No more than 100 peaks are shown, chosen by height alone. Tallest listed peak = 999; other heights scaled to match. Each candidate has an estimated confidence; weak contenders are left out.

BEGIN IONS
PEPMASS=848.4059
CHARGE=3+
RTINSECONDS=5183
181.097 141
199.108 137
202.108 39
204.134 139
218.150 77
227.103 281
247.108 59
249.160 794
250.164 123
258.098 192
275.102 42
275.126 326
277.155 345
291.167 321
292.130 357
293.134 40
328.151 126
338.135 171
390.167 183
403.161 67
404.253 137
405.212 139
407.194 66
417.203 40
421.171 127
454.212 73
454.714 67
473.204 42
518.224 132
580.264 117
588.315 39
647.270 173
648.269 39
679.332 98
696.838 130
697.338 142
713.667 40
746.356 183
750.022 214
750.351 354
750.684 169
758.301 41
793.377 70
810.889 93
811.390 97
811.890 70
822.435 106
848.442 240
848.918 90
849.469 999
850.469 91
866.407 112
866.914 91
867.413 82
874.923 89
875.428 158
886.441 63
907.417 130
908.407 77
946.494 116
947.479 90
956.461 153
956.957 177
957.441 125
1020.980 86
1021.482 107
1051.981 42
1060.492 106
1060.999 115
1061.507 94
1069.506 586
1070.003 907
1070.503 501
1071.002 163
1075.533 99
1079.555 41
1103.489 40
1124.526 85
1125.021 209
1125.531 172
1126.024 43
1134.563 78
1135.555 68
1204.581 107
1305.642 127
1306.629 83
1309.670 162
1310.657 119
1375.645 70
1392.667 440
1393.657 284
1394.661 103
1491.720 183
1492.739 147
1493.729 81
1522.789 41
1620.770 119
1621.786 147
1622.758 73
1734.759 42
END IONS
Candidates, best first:
1. LYQPEYQEVSTEEQREEISGK with an M+1 precursor: 0.90
Formula: C109H168N28O42 | Theoretical neutral mass: 2541.1871 Da | Protein: Hypoxia up-regulated protein 1 (HYOU1, Q9Y4L1) | Species: Homo sapiens | Measured neutral mass: 2542.196 Da (M+1 peak) | Order not fixed by the main ion series: L1-Y2, Q14-E17, G20-K21
Annotated peaks: 199.108 [PE-CO internal], 204.134 [y2], 227.103 [PE internal], 249.160 [a2], 250.164 [a2 13C], 277.155 [b2], 291.167 [y3], 292.130 [YQ internal], 293.134 [YQ internal 13C], 390.167 [PEY internal], 403.161 [EYQ-H2O internal], 404.253 [y4], 405.212 [b3], 421.171 [EYQ internal], 518.224 [YQPE internal], 647.270 [PEYQE internal], 648.269 [PEYQE internal 13C], 696.838 [y12 2+], 697.338 [y12 2+ 13C], 746.356 [y13 2+], 810.889 [y14 2+], 811.390 [y14 2+ 13C], 811.890 [y14 2+ 13C2], 866.407 [y15-NH3 2+], 866.914 [y15-NH3 2+ 13C], 867.413 [y15-NH3 2+ 13C2], 874.923 [y15 2+], 875.428 [y15 2+ 13C], 946.494 [y8], 956.461 [y16 2+], 956.957 [y16 2+ 13C], 1020.980 [y17 2+], 1021.482 [y17 2+ 13C], 1060.492 [y18-H2O 2+], 1060.999 [y18-H2O 2+ 13C], 1061.507 [y18-H2O 2+ 13C2], 1069.506 [y18 2+], 1070.003 [y18 2+ 13C], 1070.503 [y18 2+ 13C2], 1071.002 [y18 2+ 13C3], 1075.533 [y9], 1124.526 [y19-H2O 2+], 1125.021 [y19-NH3 2+], 1125.531 [y19-NH3 2+ 13C], 1126.024 [y19-NH3 2+ 13C2], 1204.581 [y10], 1305.642 [y11], 1375.645 [y12-NH3], 1392.667 [y12], 1491.720 [y13], 1620.770 [y14], 1621.786 [y14 13C]

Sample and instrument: Species: Homo sapiens. The sample: material: colon mucosa biopsy; clinical group: rheumatoid arthritis, gastrointestinal healthy; method: label-free LC-MS/MS, Q Exactive Plus, positive DDA. Digestion of the proteins employed trypsin. Tandem mass spectra were obtained by HCD.